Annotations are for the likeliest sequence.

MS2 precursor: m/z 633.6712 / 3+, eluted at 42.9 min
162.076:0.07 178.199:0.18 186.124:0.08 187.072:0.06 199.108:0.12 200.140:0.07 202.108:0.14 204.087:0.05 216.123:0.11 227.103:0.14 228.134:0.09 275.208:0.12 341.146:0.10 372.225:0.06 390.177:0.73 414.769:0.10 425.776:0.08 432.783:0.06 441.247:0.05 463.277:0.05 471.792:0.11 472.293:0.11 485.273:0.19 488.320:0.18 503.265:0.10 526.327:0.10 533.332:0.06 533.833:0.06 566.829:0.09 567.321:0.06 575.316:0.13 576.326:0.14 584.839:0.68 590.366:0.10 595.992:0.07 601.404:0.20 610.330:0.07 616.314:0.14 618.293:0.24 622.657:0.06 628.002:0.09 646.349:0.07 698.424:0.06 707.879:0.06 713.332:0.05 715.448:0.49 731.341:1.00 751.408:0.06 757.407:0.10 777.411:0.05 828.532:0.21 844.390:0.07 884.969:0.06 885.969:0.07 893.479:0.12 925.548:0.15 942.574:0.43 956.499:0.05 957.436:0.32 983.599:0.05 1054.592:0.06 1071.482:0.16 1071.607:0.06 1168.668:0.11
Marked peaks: 275.208 y2+ +KK, 488.320 y4+ +NV, 601.404 y5+ +L, 715.448 y6+ +N, 828.532 y7+ +L, 414.769 y7++, 942.574 y8+ +N, 471.792 y8++, 1168.668 y10+ +PE, 584.839 y10++, 707.879 y12++ +MD, 757.407 y13++ +V, 893.479 y16++ +SGK, 595.992 y16+++, 485.273 b5+, 616.314 b6+ +M, 731.341 b7+ +D, 957.436 b9+ +PE, 1071.482 b10+ +N, 698.424 y6-NH3+, 925.548 y8-NH3+, 463.277 y8-NH3++, 1054.592 y9-NH3+, 576.326 y10-NH3++, 884.969 y16-NH3++, 713.332 b7-H2O+, 628.002 parent-NH3+++, 186.124 internal GK, 199.108 internal PE-CO, 200.140 internal NL-CO, 227.103 internal PE, 228.134 internal NL, 341.146 internal PEN, 372.225 internal SGKV, 441.247 internal NLNV, 472.293 y8++ iso1
Rank 1: [+42.0106]-ASGKVMDPENLNLNVKK - firm
PTMs: acetylation on the N-terminus | Formula: C81H139N23O27S | Precursor mass error: -0.7 ppm | Intensity explained: 67% | Cleavages seen: 11 of 16 | From protein: Aminotransferase class I/classII large domain-containing protein (LOC112282312, A9SC63) | Residues: 2-18 | Taxon: Physcomitrium patens | Measured neutral mass: 1897.992 Da | Residues whose order the peaks leave open: S2-K4, P8-E9, N14-V15

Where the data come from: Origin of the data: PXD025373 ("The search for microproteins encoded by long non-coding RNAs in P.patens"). Organism(s): Physcomitrium patens. Experimental condition: material: gametophore; extract: endogenous peptides. The peptides were measured without protease digestion. Instrument: Q Exactive HF, HCD.